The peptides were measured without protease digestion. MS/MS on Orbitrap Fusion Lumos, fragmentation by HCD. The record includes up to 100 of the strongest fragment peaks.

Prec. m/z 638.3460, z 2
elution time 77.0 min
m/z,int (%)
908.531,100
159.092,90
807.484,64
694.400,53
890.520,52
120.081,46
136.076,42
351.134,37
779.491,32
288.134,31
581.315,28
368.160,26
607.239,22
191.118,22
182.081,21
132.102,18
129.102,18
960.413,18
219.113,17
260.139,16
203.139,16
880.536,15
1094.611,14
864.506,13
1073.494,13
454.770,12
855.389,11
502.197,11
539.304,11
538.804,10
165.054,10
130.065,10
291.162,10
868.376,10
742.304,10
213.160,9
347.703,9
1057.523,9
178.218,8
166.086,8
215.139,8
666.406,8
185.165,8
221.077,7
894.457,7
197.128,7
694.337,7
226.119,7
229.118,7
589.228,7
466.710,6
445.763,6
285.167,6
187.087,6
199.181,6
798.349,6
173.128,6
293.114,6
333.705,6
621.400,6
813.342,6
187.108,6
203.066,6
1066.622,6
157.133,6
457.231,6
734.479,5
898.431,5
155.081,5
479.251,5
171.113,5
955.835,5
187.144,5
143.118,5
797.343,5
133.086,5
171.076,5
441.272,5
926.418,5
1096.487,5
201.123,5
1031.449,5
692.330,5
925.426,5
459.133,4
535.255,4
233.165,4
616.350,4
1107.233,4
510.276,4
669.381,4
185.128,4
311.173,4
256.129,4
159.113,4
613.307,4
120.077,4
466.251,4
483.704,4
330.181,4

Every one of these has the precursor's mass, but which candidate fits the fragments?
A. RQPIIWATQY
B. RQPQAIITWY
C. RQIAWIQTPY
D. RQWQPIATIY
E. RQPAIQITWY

Candidate B, RQPQAIITWY. Matched ions (b and y): 4 for A, 12 for B, 3 for C, 3 for D and 10 for E.

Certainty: very strong, 99%
Peaks accounted for: 136.076 = immonium Y | 157.133 = internal-AI-CO | 159.092 = immonium W | 182.081 = y1+ | 185.128 = internal-AI | 187.144 = internal-IT-CO | 197.128 = internal-IT-H2O | 215.139 = internal-IT | 226.119 = internal-QP | 260.139 = internal-TW-CO | 285.167 = b2+ | 288.134 = internal-TW | 291.162 = b5++ | 347.703 = b6++ | 368.160 = y2+ | 445.763 = b8-H2O++ | 454.770 = b8++ | 510.276 = b4+ | 538.804 = b9-H2O++ | 539.304 = b9-H2O++ iso1 | 581.315 = b5+ | 666.406 = a6+ | 694.400 = b6+ | 779.491 = a7+ | 807.484 = b7+ | 880.536 = a8+ | 890.520 = b8-H2O+ | 908.531 = b8+ | 1066.622 = a9+ | 1094.611 = b9+